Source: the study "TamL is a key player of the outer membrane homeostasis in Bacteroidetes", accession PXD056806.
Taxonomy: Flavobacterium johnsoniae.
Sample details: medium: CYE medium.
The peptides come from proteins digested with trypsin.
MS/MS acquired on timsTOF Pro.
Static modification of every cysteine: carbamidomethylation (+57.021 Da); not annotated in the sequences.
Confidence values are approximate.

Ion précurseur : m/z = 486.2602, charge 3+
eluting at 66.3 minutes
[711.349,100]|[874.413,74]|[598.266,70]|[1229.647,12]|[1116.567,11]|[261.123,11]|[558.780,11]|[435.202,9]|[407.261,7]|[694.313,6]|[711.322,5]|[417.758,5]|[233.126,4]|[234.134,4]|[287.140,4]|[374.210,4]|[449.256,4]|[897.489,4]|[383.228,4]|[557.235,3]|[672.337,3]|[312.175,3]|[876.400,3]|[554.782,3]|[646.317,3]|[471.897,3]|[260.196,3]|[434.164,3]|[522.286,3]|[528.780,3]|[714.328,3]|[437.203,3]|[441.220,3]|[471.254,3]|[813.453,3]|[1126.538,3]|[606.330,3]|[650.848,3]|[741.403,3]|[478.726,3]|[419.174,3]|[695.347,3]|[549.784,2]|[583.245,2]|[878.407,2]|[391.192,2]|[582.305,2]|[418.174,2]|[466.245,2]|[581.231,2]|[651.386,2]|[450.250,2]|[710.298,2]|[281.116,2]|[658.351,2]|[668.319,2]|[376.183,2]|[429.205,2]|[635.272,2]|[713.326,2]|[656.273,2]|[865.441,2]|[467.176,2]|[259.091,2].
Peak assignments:
260.196: y2
407.261: y3
522.286: y4
813.453: y6
1116.567: y9
558.780: y9++
1229.647: y10
672.337: y11++
897.489: y7-NH3
549.784: y9-H2O++
606.330: y10-H2O++
ID: INLSDTYKDFIK
Estimated confidence: 90%
Other candidates: none in contention
Elemental formula: C67H105N15O21
Monoisotopic mass: 1455.7609 Da
Intensity explained: 13%
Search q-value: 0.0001
Order taken from the database: S4-T6, Y7-K8, I11-K12